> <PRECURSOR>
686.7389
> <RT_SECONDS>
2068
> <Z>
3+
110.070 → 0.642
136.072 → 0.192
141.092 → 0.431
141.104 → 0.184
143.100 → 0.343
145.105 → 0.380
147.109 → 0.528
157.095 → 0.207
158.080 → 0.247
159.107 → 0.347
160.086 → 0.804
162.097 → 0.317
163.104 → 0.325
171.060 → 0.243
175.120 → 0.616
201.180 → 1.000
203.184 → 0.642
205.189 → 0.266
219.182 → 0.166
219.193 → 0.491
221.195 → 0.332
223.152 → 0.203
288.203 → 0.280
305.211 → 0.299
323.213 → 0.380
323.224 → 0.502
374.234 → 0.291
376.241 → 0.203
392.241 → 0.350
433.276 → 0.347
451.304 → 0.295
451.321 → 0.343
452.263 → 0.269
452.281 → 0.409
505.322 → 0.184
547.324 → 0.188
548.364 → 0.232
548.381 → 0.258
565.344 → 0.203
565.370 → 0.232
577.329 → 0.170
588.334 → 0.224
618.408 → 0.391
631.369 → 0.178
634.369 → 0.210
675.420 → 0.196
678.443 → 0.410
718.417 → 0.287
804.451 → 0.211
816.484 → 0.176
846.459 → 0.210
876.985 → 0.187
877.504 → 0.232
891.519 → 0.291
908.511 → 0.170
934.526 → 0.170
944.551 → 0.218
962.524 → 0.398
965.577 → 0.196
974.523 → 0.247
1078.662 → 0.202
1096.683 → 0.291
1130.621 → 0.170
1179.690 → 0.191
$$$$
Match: [+304.2054]-SLLGESAPALHLNK[+304.2054]
Est. probability: 0.99
Modifications: an iTRAQ 8-plex tag on the N-terminus and an iTRAQ 8-plex tag on K14
Mass error: -7.1 ppm
Explained intensity: 23%
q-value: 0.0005
Protein's organism: Mus musculus
Precursor neutral mass: 2057.195 Da
Stretches of unproven order: E5-S6, P8-A9, L10-H11
Peak annotations: 451.321 [y1]; 565.370 [y2]; 678.443 [y3]; 1096.683 [y7]; 392.241 [b1]; 505.322 [b2]; 618.408 [b3]; 675.420 [b4]; 891.519 [b6]; 962.524 [b7]; 1130.621 [b9]; 804.451 [b13²⁺]; 944.551 [b7-H2O]; 110.070 [Imm-H]; 305.211 [tag ion]

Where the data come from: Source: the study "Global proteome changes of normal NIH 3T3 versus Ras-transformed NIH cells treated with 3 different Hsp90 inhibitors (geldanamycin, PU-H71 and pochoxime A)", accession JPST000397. The sample was obtained from Mus musculus. Sample details: material: cultured fibroblast cells; time: 24 h treatment; medium: DMEM with 10% fetal bovine serum; mixed in run: normal NIH-3T3 and Ras-transformed NIH-3T3 cells treated with vehicle (DMSO), geldanamycin, PU-H71 or pochoxime A. enzyme=trypsin. The instrument was TripleTOF 5600.